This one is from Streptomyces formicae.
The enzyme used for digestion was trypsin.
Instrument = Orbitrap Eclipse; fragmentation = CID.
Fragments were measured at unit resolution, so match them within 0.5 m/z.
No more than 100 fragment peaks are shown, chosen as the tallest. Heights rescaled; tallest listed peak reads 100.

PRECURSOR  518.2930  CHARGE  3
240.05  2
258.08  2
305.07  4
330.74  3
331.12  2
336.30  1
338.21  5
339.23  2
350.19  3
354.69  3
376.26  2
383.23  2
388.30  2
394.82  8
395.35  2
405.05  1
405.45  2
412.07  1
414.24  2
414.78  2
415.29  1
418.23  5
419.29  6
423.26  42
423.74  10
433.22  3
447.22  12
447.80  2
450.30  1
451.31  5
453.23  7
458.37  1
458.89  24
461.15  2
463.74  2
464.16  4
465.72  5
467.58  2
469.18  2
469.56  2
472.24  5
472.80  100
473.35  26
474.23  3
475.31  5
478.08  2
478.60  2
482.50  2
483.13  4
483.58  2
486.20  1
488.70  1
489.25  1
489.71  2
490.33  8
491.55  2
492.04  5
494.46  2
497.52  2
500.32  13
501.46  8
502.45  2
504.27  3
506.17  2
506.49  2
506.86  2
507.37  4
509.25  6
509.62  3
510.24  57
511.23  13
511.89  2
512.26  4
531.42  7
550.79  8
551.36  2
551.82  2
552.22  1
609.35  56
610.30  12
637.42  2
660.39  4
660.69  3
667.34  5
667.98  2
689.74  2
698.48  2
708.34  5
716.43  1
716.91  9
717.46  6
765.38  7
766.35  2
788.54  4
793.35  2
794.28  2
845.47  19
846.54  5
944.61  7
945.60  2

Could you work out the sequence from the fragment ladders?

Neutral precursor mass: 1551.857 Da, from m/z 518.2930 at charge 3+.

Beginning at water plus a proton (19.018), read the y ions from the C-terminus:
y2 338.21: +319.19 = a gap (could be R + Y, in either order)
y3 453.23: +115.02 = D
y4 510.24: +57.01 = G
y5 609.35: +99.11 = V
y6 708.34: +98.99 = V
y7 765.38: +57.04 = G
How far from the last y ion to MH+? 787.48 = residues left unassigned

Series: b; read from: N-terminus; start: a proton (1.007):
b1 418.23: +417.22 = L/I with the terminal +304.21
b2 531.42: +113.19 = L/I
b3 660.39: +128.97 = E
b4 788.54: +128.15 = Q
b5 845.47: +56.93 = G
b6 944.61: +99.14 = V

From these steps alone: [+304.2071]-LLEQGVVGD<gap 319.19>. Each L may be isoleucine.

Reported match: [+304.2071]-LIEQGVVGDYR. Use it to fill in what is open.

The gap of 319.19 is YR, calculated 319.164.
Calculated mass 1551.858 Da; observed 1551.857 Da.

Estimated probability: 99%
Explained peaks: y2 338.21, y6^2 354.69, b1 418.23, b5^2 423.26, y8^2 447.22, y3 453.23, b6^2 472.80, y4 510.24, y4 isotope 511.23, b2 531.42, y5 609.35, y5 isotope 610.30, b3 660.39, y6 708.34, y7 765.38, y7 isotope 766.35, b4 788.54, b5 845.47, b5 isotope 846.54, b6 944.61, b6 isotope 945.60